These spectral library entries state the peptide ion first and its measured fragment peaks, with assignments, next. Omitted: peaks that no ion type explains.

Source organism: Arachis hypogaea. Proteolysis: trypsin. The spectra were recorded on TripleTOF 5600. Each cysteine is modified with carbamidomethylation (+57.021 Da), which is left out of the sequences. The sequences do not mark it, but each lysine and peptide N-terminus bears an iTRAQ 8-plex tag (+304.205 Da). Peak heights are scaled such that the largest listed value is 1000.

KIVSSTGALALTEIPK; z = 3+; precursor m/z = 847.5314
BEGIN PEAKS
305.2097	67 whole tag,
451.3157	128 y1,
548.3692	1000 y2,
661.4476	69 y3,
737.5053	50 b1,
790.5073	53 y4,
850.5964	58 b2,
891.5397	148 y5,
940.5567	97 b13++,
949.6641	76 b3,
1004.6266	83 y6,
1036.6959	40 b4,
1075.6740	68 y7,
1123.7201	44 b5,
1263.8069	40 b7-H2O,
1281.8000	213 b7,
1352.8329	569 b8,
1437.9138	56 a9,
1465.9197	500 b9,
1536.9512	582 b10,
1650.0355	201 b11,
1733.1042	72 b12-H2O,
1751.0743	87 b12,
1862.1066	103 b13-H2O,
1993.2224	99 b14
END PEAKS
Estimated confidence: very strong, 99%

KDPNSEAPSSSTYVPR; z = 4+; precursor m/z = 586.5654
BEGIN PEAKS
136.0753	222 immonium Y,
157.0969	107 internal-PS-CO,
167.0805	96 internal-PS-H2O,
175.1187	184 y1,
185.0917	106 internal-PS,
212.1031	123 internal-PN,
255.1465	312 y2-NH3,
272.1705	372 y2,
305.2122	95 whole tag,
371.2406	194 y3,
534.3029	542 y4,
575.8397	102 b5++,
635.3531	303 y5,
722.3850	281 y6,
737.5092	160 b1,
809.4232	251 y7,
852.5345	1000 b2,
896.4430	270 y8,
993.5040	226 y9,
1063.6285	178 b4,
1132.6440	115 b5-H2O,
1251.7169	121 a6,
1261.6959	85 b6-H2O,
1279.7021	427 b6,
1350.7478	343 b7
END PEAKS
Estimated confidence: very strong, 99%